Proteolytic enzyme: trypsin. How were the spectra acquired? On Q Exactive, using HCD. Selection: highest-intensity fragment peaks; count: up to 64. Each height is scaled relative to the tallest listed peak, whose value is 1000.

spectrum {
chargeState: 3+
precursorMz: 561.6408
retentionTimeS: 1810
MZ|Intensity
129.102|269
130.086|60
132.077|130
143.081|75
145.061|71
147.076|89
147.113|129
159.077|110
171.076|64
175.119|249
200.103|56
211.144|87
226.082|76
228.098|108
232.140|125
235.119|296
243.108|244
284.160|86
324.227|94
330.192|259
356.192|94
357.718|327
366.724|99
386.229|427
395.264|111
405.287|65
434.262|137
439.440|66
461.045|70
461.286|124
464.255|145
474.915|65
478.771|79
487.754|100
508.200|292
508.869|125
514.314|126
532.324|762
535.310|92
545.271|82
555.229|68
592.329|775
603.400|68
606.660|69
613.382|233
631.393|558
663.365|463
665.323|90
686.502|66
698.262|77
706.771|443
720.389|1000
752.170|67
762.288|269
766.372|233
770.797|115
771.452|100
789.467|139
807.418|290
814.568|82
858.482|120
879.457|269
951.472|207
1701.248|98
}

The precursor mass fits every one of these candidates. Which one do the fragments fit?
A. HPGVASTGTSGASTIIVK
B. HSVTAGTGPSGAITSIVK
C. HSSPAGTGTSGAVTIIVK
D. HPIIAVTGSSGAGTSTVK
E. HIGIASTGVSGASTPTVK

Choice D, HPIIAVTGSSGAGTSTVK. Match counts for b and y ions: 2 for A, 1 for B, 1 for C, 14 for D and 1 for E.

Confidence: 0.99
Peaks accounted for:
147.113 y1
434.262 y4
535.310 y5
592.329 y6
663.365 y7
720.389 y8
807.418 y9
951.472 y11
235.119 b2
461.286 b4
532.324 b5
631.393 b6
366.724 b7++
789.467 b8
129.102 y1-H2O
130.086 y1-NH3
330.192 b3-H2O
514.314 b5-H2O
613.382 b6-H2O
357.718 b7-H2O++
771.452 b8-H2O
386.229 b8-H2O++
858.482 b9-H2O
603.400 a6
145.061 int GS
159.077 int TG
211.144 int PI
324.227 int PII
395.264 int PIIA